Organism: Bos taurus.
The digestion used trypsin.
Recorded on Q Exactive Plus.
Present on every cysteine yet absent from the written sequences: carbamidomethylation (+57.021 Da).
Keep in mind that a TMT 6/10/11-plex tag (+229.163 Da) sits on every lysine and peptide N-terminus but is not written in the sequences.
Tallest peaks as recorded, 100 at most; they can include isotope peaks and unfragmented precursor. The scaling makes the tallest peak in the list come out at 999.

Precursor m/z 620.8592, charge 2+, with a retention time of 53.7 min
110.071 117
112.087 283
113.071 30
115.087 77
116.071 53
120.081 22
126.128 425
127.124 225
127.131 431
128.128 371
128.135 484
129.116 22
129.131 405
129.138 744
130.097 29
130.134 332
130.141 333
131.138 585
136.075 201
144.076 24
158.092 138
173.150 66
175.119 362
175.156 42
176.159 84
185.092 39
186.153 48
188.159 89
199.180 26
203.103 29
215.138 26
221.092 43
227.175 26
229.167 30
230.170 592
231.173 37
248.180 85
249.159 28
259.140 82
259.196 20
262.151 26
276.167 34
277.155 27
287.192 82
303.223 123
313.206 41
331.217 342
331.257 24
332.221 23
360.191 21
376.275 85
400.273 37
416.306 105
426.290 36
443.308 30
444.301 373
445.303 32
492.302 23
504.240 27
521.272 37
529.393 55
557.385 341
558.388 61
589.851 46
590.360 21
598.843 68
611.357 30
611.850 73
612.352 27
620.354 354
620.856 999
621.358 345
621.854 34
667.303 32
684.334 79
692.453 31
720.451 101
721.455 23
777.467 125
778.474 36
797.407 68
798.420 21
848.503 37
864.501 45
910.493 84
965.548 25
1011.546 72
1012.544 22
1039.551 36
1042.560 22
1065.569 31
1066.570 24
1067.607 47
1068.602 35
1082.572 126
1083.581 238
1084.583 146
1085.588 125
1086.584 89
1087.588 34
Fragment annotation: none
Matches: unassigned